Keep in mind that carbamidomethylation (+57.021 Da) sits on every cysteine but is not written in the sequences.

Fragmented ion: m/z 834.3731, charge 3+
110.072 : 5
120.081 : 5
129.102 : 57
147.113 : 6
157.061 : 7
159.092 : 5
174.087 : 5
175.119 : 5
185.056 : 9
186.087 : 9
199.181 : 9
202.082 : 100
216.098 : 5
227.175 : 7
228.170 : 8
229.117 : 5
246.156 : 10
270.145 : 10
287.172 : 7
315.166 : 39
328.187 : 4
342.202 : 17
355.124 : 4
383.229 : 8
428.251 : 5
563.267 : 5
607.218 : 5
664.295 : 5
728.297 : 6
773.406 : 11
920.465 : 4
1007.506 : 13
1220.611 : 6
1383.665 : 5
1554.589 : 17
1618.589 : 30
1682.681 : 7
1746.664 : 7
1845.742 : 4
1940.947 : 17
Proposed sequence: SNIILDVKPWDDET(ph)DMAAMEK, probability 75%
What each peak is: y(1) = 147.11 | y(13) = 1618.59 | y(14) = 1746.66 | y(15) = 1845.74 | b(2) = 202.08 | b(3) = 315.17 | b(4) = 428.25 | y(1)-H2O = 129.10 | b(2)-NH3 = 185.06 | a(2) = 174.09 | a(3) = 287.17 | int. II-CO = 199.18 | int. II = 227.18 | int. VK = 228.17 | int. LD = 229.12 | int. LDV = 328.19 | int. ILD = 342.20 | imm(W) = 159.09

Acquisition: The study's record names Spodoptera frugiperda and Trichoplusia ni. Experimental condition: strain: Sf21; material: cells; extract: tryptic peptides, high pH reversed-phase prefractionated; method: MaxQuant Andromeda peak list, HCD FTMS. Enzymatic digestion was performed using trypsin. Fragments with a clear isotope pattern were recalculated as singly charged ions.